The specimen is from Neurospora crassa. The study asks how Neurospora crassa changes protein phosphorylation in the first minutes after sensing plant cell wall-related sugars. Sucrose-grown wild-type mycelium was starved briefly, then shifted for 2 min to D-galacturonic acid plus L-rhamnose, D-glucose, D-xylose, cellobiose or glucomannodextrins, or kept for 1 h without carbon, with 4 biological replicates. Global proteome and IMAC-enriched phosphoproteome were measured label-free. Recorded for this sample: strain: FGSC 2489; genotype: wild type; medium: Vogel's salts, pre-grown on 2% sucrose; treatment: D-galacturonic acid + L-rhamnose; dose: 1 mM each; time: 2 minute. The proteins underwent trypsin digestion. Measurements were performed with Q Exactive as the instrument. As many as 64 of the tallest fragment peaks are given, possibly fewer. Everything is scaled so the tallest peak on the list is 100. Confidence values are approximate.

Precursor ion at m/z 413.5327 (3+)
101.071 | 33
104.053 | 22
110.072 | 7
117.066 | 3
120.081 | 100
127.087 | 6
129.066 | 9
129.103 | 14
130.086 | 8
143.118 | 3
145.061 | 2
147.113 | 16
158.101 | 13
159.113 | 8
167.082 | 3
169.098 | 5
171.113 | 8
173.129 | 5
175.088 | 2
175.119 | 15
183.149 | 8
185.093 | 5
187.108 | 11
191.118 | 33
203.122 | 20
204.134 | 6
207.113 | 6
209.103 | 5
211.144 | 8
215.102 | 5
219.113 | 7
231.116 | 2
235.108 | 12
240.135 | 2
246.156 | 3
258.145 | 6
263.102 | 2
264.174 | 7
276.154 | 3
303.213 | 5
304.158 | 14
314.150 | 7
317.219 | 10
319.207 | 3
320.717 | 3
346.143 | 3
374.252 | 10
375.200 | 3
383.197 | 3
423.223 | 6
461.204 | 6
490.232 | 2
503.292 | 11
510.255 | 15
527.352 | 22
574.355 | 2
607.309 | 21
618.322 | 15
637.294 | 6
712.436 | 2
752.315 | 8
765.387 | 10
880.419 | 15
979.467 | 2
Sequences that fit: {"GAMVDFDEARK": "99%"}
PTMs: none
Calculated mass: 1237.5761 Da
Explained intensity: 51%
Bond coverage: 8 of 10
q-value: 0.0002
From protein: Eukaryotic translation initiation factor 3 subunit A (eif3a, Q7RWT1)
Position in protein: 361-371
Observed mass: 1237.576 Da
Identified fragments:
101.071  a2
104.053  imm M
120.081  imm F
129.066  b2
129.103  y1-H2O
130.086  y1-NH3
147.113  y1
187.108  int(VD-CO)
203.122  int(MV-CO)
215.102  int(VD)
231.116  int(MV)
235.108  int(DF-CO)
263.102  int(DF)
303.213  y2
346.143  int(MVD)
374.252  y3
383.197  y6(2+)
503.292  y4
618.322  y5
765.387  y6
880.419  y7